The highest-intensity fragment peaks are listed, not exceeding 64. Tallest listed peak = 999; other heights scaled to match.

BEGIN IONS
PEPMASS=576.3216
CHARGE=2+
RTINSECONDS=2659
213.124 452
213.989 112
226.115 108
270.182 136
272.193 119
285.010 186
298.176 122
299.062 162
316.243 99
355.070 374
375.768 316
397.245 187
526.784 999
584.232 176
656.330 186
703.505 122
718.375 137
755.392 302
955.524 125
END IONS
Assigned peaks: 656.330 y6, 755.392 y7, 955.524 y8, 526.784 y9^2+, 397.245 b3, 270.182 internal PK[Lactyl]-CO, 298.176 internal PK[Lactyl], 718.375 internal PK[Lactyl]VSFS
Best match: VPK[Lactyl]VSFSSTK (confidence 40%)

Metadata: The biological material was derived from Homo sapiens. Recorded for this sample: strain: HepG2; material: cells; health: hepatoblastoma; genotype: SIRT1 knockout; extract: lysine lactylation peptide enrichment (pan anti-Kla). Digested with trypsin. The instrument was Q Exactive HF, and the fragmentation method was HCD.